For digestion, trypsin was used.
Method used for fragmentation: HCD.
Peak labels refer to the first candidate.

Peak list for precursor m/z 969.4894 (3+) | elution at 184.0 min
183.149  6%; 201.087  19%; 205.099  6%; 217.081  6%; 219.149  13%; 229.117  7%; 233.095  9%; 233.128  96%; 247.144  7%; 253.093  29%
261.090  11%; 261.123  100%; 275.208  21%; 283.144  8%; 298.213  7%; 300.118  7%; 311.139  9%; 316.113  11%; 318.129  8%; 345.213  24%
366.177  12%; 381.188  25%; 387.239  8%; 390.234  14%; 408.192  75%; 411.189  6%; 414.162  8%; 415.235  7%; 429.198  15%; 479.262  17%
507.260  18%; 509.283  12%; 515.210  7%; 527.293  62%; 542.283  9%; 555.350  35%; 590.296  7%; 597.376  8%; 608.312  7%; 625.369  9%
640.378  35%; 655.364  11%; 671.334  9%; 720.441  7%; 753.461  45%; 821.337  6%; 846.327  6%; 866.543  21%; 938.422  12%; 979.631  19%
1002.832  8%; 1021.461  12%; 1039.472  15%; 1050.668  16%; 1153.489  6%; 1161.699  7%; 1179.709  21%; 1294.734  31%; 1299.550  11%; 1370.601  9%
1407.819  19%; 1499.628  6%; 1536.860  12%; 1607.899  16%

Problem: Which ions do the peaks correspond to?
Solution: 275.208 [y2 +KK], 390.234 [y3 +D], 527.293 [y4 +H], 640.378 [y5 +I], 753.461 [y6 +L], 866.543 [y7 +I], 979.631 [y8 +L], 1050.668 [y9 +A], 1179.709 [y10 +E], 1294.734 [y11 +D], 1407.819 [y12 +L], 1536.860 [y13 +E], 1607.899 [y14 +A], 261.123 [b2 +PY], 408.192 [b3 +F], 507.260 [b4 +V], 608.312 [b5 +T], 938.422 [b8 +NSE], 1039.472 [b9 +T], 1299.550 [b11 +ME], 1370.601 [b12 +A], 1499.628 [b13 +E], 509.283 [y4-H2O], 1161.699 [y10-H2O], 590.296 [b5-H2O], 1021.461 [b9-H2O], 1153.489 [b10-NH3], 233.128 [a2], 479.262 [a4], 201.087 [int. EA], 205.099 [int. TM-CO], 217.081 [int. SE], 219.149 [int. FV-CO], 229.117 [int. LD], 233.095 [int. TM], 247.144 [int. FV], 253.093 [int. HD], 261.090 [int. ME], 283.144 [int. YF-CO], 298.213 [int. ALI], 300.118 [int. SET-H2O], 311.139 [int. YF], 316.113 [int. DEA], 318.129 [int. SET], 366.177 [int. IHD], 381.188 [int. HDK], 429.198 [int. AELD]

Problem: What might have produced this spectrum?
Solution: PYFVTNSETMEAELDEALILIHDKK
Assignment confidence: secure, 99%

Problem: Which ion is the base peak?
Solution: The m/z 261.123 peak is b2, meaning the first 2 residues (PY), charge 1+.

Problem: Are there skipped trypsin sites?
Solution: n = 1; after K24.

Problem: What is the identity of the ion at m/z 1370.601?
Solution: That's b12 at m/z 1370.601, in other words the first 12 residues (PYFVTNSETMEA), charge 1+.

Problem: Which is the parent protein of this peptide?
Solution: Chaperonin GroEL (groEL, Q8KF02), residues 202 to 226.